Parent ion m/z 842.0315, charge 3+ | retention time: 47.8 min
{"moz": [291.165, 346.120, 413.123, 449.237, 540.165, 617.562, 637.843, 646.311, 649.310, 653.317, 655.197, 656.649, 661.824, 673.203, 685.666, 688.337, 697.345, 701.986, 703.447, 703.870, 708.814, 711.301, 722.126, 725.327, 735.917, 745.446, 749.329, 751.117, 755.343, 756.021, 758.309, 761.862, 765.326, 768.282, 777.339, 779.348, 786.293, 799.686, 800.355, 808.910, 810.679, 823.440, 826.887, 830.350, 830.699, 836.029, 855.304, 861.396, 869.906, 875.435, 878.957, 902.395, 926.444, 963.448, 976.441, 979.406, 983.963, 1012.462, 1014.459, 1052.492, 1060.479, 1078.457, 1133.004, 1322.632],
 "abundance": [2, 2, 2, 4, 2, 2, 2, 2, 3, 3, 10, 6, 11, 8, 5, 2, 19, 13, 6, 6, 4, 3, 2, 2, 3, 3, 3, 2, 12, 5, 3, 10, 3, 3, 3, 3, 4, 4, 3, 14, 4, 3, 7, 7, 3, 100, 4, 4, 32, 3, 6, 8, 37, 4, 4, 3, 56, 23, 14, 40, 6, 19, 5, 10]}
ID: EMC(cam)HDLSEEAPGRPHEAESAGSK
Conf.: 0.99
Modifications: carbamidomethylation on C3; Theoretical neutral mass: 2523.0755 Da; Precursor mass error: -1.1 ppm; Matched intensity: 65%; Bonds covered: 11 of 22; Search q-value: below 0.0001; From protein: Major facilitator superfamily domain-containing protein (BN1205_011117, V4Z712); Location: 334-356; Precursor neutral mass: 2523.073 Da; Residues whose order the peaks leave open: E1-C3, S7-E8, P11-R13, P14-E16, A17-E18, S19-A20, G21-K23
Peaks accounted for:
mz,ion
836.029,precursor-H2O+++
983.963,y19++
1052.492,y20++
926.444,y18++
869.906,y17++
1012.462,y10
697.345,y14++
661.824,y13++
1322.632,y13
655.197,b5-H2O
761.862,y15++
673.203,b5
449.237,y5
786.293,b6
861.396,y17-NH3++
855.304,b7-H2O
653.317,y13-NH3++
768.282,b6-H2O
649.310,y7
688.337,y14-H2O++
413.123,internal C(cam)HD
540.165,b4-H2O
291.165,y3

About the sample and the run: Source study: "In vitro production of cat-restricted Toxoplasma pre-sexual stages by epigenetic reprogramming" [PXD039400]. Organisms in this study: Homo sapiens and Toxoplasma gondii RH. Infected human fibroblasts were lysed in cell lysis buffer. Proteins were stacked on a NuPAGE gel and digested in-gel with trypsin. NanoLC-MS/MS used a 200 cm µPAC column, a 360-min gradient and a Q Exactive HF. Conditions of this sample: strain: RH AP2XII-1 mAID / AP2XI-2 mAID; material: infected human foreskin fibroblast cells; genotype: AP2XII-1 and AP2XI-2 conditional double knockdown (auxin-inducible degron); treatment: indole-3-acetic acid (AP2 depletion); time: 48 h; medium: DMEM with 10% fetal bovine serum. Protease used: trypsin. Acquisition was done on Q Exactive HF.